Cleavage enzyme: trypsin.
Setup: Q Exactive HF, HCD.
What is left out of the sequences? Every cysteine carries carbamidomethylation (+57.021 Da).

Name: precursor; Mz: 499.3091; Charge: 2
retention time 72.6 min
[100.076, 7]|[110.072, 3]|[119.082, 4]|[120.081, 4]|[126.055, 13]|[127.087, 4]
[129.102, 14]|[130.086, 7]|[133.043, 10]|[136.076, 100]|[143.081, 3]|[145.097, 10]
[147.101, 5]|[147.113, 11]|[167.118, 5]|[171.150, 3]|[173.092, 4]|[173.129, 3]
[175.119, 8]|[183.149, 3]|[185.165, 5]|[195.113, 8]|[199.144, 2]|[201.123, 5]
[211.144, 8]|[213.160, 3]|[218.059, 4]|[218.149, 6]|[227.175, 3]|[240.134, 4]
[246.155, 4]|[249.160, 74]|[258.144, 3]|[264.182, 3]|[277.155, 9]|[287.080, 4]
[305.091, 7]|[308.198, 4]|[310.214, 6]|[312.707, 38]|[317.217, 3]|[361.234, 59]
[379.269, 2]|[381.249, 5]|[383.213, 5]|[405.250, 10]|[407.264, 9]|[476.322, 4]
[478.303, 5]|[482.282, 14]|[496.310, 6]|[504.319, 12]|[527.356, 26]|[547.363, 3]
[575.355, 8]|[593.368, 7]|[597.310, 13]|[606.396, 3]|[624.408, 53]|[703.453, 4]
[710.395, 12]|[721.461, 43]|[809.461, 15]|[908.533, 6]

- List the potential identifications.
  YLPPPLVAK - very strong, 99%

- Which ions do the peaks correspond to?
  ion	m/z
y1	147.11
y2	218.15
y3	317.22
y5	527.36
y5++	264.18
y6	624.41
y6++	312.71
y7	721.46
y7++	361.23
b2	277.16
y1-H2O	129.10
y1-NH3	130.09
y2-NH3	201.12
a2	249.16
int PP-CO	167.12
int LP-CO	183.15
int LV-CO	185.17
int PP	195.11
int LP	211.14
int LV	213.16
int LPP	308.20
int PLV	310.21
int PLVA	381.25
int LPPP	405.25
int PPLV	407.26
int PPLVA	478.30
int PPPLV	504.32
int PPPLVA	575.36
imm(Y)	136.08

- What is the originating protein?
  Uncharacterized protein (CHLRE_01g025400v5, A0A2K3E6E5), residues 2166 to 2174.

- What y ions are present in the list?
  y1, y2, y3, y5, y6 and y7.